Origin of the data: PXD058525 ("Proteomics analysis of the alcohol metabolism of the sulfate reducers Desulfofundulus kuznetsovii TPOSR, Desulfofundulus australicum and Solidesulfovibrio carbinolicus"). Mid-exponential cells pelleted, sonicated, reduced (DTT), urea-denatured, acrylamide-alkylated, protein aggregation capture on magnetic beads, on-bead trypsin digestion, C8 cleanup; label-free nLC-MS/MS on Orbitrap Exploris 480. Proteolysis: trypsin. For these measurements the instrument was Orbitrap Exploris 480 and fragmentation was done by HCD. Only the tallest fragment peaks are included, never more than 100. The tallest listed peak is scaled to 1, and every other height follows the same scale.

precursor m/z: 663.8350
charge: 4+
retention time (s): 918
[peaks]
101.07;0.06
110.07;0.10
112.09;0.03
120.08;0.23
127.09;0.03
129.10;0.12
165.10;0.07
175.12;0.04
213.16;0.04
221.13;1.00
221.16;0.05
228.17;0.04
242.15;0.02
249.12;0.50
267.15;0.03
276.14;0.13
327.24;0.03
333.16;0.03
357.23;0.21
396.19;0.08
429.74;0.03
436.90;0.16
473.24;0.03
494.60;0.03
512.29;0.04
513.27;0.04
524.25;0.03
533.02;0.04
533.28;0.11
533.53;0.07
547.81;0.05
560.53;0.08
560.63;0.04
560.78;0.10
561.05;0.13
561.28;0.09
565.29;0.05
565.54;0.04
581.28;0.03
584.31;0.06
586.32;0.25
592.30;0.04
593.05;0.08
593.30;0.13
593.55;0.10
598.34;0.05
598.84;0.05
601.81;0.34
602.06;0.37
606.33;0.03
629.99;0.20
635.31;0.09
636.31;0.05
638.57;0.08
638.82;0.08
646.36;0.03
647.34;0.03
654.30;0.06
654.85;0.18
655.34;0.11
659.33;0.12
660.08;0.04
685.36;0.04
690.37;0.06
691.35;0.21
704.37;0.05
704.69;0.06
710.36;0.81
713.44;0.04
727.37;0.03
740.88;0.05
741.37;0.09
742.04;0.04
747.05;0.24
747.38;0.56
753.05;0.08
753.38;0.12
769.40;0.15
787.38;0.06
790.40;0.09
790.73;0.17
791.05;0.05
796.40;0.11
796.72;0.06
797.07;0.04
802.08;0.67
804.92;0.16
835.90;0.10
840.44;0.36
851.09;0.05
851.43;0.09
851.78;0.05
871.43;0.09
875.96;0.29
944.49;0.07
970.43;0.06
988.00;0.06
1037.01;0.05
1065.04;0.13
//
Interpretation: TFFQGPSHAAAGTAHGQSADLTARPR (very strong)
Theoretical neutral mass: 2651.2953 Da | Precursor error: +5.9 ppm | Protein match: Band 7 domain-containing protein (C3Y92_00050, A0A4P6HWR8) | Precursor neutral mass: 2651.311 Da | Stretches of unproven order: G16-D20, L21-P25
Fragment assignments: {"221.13": "a2", "710.36": "y22(3+)", "802.08": "y24(3+)", "249.12": "b2", "602.06": "y24(4+) isotope", "840.44": "y17(2+)", "601.81": "y24(4+)", "875.96": "y18(2+)", "586.32": "y11(2+)", "120.08": "imm. F", "357.23": "y6(2+)", "691.35": "y21(3+)", "629.99": "y19(3+)", "654.85": "y12(2+)", "436.90": "y12(3+)", "804.92": "y16(2+)", "769.40": "y15(2+)", "276.14": "internal FQ", "1065.04": "y22(2+)", "659.33": "parent-H2O(4+)", "753.38": "y23(3+) isotope", "796.40": "y16-NH3(2+)", "110.07": "imm. H", "851.43": "y25(3+) isotope", "638.57": "y25(4+)", "638.82": "y25(4+) isotope", "753.05": "y23(3+)", "396.19": "b3", "944.49": "y19(2+)", "584.31": "y18(3+)", "970.43": "b20(2+)", "690.37": "y13(2+)", "988.00": "y20(2+)", "101.07": "imm. Q", "740.88": "y14(2+)", "851.09": "y25(3+)", "513.27": "y15(3+)", "175.12": "y1", "560.63": "y17(3+)", "524.25": "b4", "581.28": "b5", "333.16": "internal FQG", "112.09": "imm. R-NH3"}